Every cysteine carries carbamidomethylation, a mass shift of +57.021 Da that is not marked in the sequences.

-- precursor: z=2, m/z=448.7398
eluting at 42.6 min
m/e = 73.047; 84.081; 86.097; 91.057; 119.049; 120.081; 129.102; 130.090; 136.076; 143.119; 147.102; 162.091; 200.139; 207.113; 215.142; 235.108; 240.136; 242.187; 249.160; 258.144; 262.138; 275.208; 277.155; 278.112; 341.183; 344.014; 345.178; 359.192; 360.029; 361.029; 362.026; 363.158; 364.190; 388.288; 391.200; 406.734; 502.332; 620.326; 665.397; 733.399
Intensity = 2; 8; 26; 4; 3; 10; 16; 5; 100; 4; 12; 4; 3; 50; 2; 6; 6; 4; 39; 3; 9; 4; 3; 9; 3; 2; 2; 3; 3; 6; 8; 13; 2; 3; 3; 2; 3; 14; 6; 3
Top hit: YLGSLTDK
Certainty: 0.90
Molecular formula: C40H65N9O14; Precursor error: -0.1 ppm; Intensity explained: 57%; From protein: Cell shape-determining protein (SP_1548, A0A0H2UR15); Location: 145-152; Residues the ladder does not order: G3-T6, D7-K8
Labelled peaks:
84.081: imm(K-NH3)
86.097: imm(L/I)
129.102: y1-H2O
136.076: imm(Y)
240.136: int LGS-H2O
249.160: a2
258.144: int LGS
262.138: y2
277.155: b2
345.178: y3-H2O
359.192: int GSLT
620.326: y6
733.399: y7

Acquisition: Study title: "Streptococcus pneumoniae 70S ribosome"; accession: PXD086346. The analysed material came from Streptococcus pneumoniae TIGR4. Conditions of this sample: strain: TIGR4; material: purified 70S ribosome; extract: in-gel trypsin digest, three gel slices. Proteins were cut into peptides with trypsin. Mass spectrometer used: Q Exactive HF.